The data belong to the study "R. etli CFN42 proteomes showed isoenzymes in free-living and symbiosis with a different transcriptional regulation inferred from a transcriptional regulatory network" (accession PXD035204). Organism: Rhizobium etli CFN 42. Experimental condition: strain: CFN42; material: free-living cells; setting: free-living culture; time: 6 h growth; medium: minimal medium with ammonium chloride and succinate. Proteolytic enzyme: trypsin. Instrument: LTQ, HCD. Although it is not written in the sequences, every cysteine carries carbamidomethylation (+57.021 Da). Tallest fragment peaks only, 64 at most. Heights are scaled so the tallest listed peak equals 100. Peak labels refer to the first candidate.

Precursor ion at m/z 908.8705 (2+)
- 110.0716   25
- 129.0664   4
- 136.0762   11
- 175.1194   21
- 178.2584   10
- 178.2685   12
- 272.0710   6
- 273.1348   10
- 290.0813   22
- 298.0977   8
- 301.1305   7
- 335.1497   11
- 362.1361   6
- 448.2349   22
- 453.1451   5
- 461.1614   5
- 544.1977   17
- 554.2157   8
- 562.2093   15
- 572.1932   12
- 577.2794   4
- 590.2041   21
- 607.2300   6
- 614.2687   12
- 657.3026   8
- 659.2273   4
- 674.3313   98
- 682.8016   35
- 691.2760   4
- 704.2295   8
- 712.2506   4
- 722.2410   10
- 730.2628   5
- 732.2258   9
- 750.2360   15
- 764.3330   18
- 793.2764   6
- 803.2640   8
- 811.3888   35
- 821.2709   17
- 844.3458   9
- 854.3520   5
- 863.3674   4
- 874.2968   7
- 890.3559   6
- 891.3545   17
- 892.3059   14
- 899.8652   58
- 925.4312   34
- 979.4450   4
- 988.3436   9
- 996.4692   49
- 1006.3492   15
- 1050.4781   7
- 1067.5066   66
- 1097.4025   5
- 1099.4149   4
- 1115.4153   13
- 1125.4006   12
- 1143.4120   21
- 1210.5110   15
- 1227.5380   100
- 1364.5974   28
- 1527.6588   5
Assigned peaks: 110.0716 (imm H) | 136.0762 (imm Y) | 175.1194 (y1) | 272.0710 (b2-H2O) | 273.1348 (internal YH-CO) | 290.0813 (b2) | 298.0977 (internal HC) | 301.1305 (internal YH) | 335.1497 (y2) | 448.2349 (y3) | 453.1451 (b3) | 461.1614 (internal CYH) | 562.2093 (a4) | 572.1932 (b4-H2O) | 577.2794 (y4) | 590.2041 (b4) | 614.2687 (y10 2+) | 657.3026 (y5-NH3) | 674.3313 (y5) | 682.8016 (y11 2+) | 722.2410 (a5) | 732.2258 (b5-H2O) | 750.2360 (b5) | 764.3330 (y12 2+) | 793.2764 (a6) | 803.2640 (b6-H2O) | 811.3888 (y6) | 821.2709 (b6) | 844.3458 (y13 2+) | 874.2968 (b7-H2O) | 892.3059 (b7) | 899.8652 (p-H2O 2+) | 925.4312 (y7) | 979.4450 (y8-NH3) | 988.3436 (b8-H2O) | 996.4692 (y8) | 1006.3492 (b8) | 1050.4781 (y9-NH3) | 1067.5066 (y9) | 1115.4153 (a9) | 1125.4006 (b9-H2O) | 1143.4120 (b9) | 1210.5110 (y10-NH3) | 1227.5380 (y10) | 1364.5974 (y11) | 1527.6588 (y12)
ID: ECYHCAANHPELCR (99%)
PTMs: only the fixed ones
Theoretical neutral mass: 1815.7239 Da
Cleavages seen: 13 of 13
Protein: Probable dioxygenase protein (RHE_CH00901, Q2KBS4)
Position in protein: 200-213
Order taken from the database: none